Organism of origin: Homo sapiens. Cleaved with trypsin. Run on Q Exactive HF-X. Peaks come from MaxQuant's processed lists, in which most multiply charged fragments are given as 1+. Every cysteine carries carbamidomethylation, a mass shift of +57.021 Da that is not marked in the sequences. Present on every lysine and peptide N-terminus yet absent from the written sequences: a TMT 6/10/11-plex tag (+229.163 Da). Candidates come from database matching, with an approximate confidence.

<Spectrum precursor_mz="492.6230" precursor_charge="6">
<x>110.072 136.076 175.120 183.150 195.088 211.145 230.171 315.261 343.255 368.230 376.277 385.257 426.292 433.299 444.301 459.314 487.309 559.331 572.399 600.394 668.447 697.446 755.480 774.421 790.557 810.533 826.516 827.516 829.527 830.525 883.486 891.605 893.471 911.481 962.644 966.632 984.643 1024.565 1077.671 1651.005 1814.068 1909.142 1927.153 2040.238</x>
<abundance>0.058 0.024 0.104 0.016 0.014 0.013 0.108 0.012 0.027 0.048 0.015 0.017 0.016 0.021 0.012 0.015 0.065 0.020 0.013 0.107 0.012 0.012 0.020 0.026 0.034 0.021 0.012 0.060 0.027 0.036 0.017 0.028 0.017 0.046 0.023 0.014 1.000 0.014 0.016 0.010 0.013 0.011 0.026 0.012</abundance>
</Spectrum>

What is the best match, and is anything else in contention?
{"ITDSAGHILYSKEDATKGK": "firm, 99%"}

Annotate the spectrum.
230.171: whole tag, 110.072: Imm-H, 911.481: b7, 790.557: y3, 891.605: y4, 343.255: b1, 774.421: b6, 1927.153: y11, 136.076: Imm-Y, 962.644: y5, 433.299: y2, 559.331: b3, 883.486: a7, 893.471: b7-H2O, 426.292: b2-H2O, 1077.671: y6, 376.277: y1, 1024.565: b8, 1814.068: y10, 444.301: b2, 2040.238: y12, 315.261: a1, 1909.142: y11-H2O, 1651.005: y9

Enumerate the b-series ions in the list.
b1, b2, b3, b6, b7 and b8.